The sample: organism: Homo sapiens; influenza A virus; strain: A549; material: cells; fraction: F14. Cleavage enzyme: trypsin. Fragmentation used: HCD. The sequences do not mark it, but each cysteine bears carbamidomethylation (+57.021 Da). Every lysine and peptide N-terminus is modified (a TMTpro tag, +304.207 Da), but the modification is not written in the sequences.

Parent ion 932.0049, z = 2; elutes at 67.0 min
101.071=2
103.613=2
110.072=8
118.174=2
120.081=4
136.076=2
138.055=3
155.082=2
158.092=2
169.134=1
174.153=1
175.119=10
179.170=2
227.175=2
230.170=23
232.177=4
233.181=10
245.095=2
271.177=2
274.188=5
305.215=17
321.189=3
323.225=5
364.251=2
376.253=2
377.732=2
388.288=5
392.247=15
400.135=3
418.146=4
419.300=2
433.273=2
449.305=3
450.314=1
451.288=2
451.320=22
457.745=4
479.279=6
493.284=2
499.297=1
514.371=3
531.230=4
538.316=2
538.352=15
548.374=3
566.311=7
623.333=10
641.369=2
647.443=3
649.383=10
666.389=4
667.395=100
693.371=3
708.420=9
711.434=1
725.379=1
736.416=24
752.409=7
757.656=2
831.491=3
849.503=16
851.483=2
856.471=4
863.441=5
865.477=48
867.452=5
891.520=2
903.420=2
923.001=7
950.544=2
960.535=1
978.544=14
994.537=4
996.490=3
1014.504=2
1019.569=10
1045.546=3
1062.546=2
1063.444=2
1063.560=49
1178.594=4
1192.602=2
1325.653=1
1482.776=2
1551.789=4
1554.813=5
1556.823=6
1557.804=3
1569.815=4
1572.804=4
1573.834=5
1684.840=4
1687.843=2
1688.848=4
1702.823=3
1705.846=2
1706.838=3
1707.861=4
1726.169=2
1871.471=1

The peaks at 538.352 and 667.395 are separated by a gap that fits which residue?
Observed difference: 129.043. Matching residue: glutamate (E). Residue mass: 129.043.

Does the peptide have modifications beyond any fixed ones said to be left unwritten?
Yes. To be listed: dioxidation on W8.

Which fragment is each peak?
451.32 y1 +K, 538.35 y2 +S, 667.40 y3 +E, 1014.50 y5 +EW[+31.9898], 392.25 b1 +S, 479.28 b2 +S, 566.31 b3 +S, 623.33 b4 +G, 736.42 b5 +L, 849.50 b6 +L, 978.54 b7 +E, 1325.65 b9 +W[+31.9898]E, 649.38 y3-H2O, 867.45 y4-H2O, 996.49 y5-H2O, 831.49 b6-H2O, 960.54 b7-H2O, 1178.59 b8-H2O, 364.25 a1, 451.29 a2, 538.32 a3, 708.42 a5, 950.54 a7, 923.00 precursor-H2O++, 227.18 internal-LL, 305.22 whole tag

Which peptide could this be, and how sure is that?
SSSGLLEW[+31.9898]ESK - 90%